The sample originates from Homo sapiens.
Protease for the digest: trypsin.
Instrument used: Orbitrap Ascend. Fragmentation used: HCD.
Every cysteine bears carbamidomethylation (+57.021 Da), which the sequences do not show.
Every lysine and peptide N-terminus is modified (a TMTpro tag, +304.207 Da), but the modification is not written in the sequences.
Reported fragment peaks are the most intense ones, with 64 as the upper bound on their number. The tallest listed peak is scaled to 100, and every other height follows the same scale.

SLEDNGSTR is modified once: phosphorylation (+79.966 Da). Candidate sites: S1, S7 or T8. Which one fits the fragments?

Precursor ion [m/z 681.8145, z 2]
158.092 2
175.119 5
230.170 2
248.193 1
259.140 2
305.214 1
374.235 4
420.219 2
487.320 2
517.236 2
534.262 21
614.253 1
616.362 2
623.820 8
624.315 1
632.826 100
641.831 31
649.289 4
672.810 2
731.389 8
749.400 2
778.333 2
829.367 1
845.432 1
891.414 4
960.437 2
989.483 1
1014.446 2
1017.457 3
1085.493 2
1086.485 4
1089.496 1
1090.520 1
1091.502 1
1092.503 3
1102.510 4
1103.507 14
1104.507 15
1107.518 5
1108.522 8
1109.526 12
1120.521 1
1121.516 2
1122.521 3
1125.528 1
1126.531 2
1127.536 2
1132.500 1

The evidence from y5 at 534.262, y6 at 649.289 and y8 at 891.414 fits S1 and not S7. The assignment to S1 agrees with y5 at 534.262, y6 at 649.289 and y8 at 891.414, while the assignment to T8 does not. It sits on S1: S(ph)LEDNGSTR.

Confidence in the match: 0.99
Labelled peaks: [(175.119, "y1"), (420.219, "y4"), (534.262, "y5"), (649.289, "y6"), (778.333, "y7"), (891.414, "y8"), (829.367, "b4"), (158.092, "y1-NH3"), (259.140, "y2-NH3"), (517.236, "y5-NH3"), (487.320, "b2-H3PO4"), (616.362, "b3-H3PO4"), (731.389, "b4-H3PO4"), (845.432, "b5-H3PO4"), (989.483, "b7-H3PO4"), (632.826, "precursor-H3PO4++"), (672.810, "precursor-H2O++"), (305.214, "whole tag")]